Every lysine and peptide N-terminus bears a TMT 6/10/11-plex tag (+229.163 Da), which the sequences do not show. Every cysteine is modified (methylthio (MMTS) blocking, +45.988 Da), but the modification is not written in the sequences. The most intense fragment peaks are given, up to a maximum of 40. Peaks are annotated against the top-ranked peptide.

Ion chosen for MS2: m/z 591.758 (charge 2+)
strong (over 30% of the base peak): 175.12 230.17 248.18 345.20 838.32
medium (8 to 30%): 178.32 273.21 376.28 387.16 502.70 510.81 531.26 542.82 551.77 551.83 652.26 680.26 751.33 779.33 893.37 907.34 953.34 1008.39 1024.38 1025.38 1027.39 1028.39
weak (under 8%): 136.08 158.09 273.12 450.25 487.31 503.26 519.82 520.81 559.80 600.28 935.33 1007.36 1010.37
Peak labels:
175.12  y1 +R
503.26  y4 +VND
652.26  y5 +C
838.32  y7 +GE
345.20  b1 +N[Deamidated]
531.26  b3 +GE
680.26  b4 +C
779.33  b5 +V
893.37  b6 +N
1008.39  b7 +D
158.09  y1-NH3
273.12  y2-NH3
387.16  y3-NH3
751.33  a5
230.17  tag ion
Sequence: N[Deamidated]GECVNDR (99%)
Modifications: deamidation on N1
Share of listed intensity explained: 59%
Backbone bonds with an ion: 6 of 7
Protein match: Fibrillin-1 (Fbn1, Q61554)
Residues: 2417-2424
Organism: Mus musculus

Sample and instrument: The sample analysed here came from Mus musculus. Experimental condition: strain: C57BL/6J; material: quadriceps muscle; extract: TiO2 phosphopeptide enrichment (acetyl-lysine flow-through); sex: male; mixed groups: young, aged, aged + Corylin, pooled reference. The protein sample was treated with trypsin for digestion. MS instrument: Orbitrap Fusion Lumos.